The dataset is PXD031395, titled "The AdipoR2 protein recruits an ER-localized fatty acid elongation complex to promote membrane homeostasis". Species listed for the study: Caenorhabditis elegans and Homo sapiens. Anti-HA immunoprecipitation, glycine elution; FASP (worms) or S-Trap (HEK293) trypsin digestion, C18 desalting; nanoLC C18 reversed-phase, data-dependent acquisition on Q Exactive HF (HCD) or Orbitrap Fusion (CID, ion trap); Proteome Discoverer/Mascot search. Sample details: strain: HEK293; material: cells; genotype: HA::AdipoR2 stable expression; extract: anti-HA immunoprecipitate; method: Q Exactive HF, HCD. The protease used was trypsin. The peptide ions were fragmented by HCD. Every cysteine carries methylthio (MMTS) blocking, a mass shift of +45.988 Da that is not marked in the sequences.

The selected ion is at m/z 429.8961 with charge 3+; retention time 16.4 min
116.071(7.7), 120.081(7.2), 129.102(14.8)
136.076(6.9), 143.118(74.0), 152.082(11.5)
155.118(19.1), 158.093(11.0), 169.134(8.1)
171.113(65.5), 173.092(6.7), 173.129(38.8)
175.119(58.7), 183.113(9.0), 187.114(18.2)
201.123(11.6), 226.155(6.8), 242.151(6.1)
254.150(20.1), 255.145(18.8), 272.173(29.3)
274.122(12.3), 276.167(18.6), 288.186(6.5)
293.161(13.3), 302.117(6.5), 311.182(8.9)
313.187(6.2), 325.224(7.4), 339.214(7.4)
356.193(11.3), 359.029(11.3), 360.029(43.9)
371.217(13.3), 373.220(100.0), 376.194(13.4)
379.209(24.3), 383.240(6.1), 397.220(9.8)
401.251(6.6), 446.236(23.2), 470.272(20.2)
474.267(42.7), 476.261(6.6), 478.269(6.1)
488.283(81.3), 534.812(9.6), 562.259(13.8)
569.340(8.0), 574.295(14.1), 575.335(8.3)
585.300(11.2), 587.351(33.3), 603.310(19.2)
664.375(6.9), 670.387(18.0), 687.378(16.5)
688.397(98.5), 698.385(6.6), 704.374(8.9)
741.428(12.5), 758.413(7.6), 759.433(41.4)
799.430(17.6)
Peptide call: SPKSREETPTR
Probability correct: 90%
Error: +6.7 ppm | Intensity explained: 23% | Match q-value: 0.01
Peak assignments: 175.119 -> y1; 276.167 -> y2; 373.220 -> y3; 187.114 -> y3++; 474.267 -> y4; 603.310 -> y5; 313.187 -> b3; 158.093 -> y1-NH3; 356.193 -> y3-NH3; 585.300 -> y5-H2O